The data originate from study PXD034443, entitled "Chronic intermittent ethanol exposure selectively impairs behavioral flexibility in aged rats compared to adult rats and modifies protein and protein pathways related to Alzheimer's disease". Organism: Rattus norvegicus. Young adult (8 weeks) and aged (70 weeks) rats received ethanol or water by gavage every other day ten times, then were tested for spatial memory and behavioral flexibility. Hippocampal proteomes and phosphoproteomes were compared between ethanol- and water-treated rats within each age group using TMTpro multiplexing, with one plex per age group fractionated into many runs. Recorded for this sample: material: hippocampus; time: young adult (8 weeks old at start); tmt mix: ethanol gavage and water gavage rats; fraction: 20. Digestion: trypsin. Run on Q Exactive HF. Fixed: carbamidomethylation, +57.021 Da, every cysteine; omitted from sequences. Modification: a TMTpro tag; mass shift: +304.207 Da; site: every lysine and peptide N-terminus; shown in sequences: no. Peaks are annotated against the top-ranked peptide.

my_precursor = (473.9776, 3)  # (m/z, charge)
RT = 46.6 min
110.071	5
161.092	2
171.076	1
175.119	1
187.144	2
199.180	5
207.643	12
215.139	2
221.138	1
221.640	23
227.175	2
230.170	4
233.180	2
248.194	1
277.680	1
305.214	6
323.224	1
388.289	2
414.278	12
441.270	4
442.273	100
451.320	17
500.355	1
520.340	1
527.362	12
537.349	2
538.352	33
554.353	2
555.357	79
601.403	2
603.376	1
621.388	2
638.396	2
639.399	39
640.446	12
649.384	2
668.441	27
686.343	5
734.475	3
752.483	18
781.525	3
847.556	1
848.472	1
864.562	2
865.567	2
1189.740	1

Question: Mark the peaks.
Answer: 110.071 -> immonium H, 187.144 -> LT-CO internal, 199.180 -> LL-CO internal, 215.139 -> LT internal, 221.640 -> b1++, 227.175 -> LL internal, 305.214 -> whole tag, 414.278 -> a1, 442.273 -> b1, 451.320 -> y1, 520.340 -> y2-H2O, 527.362 -> a2, 537.349 -> b2-H2O, 538.352 -> y2, 555.357 -> b2, 621.388 -> y3-H2O, 639.399 -> y3, 640.446 -> a3, 668.441 -> b3, 734.475 -> y4-H2O, 752.483 -> y4, 781.525 -> b4, 847.556 -> y5-H2O, 864.562 -> b5-H2O, 865.567 -> y5

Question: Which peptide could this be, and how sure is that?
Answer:
1. HLLLTSK, confident, 99%

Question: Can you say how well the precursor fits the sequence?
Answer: Error +0.2 ppm vs. calculated m/z 473.9775.

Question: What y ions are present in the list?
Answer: y1, y2, y3, y4 and y5.

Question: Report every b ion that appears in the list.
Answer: b1, b2, b3 and b4.

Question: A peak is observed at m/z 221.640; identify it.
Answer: m/z 221.640 is due to b1++, that is, the first residue (H), charge 2+.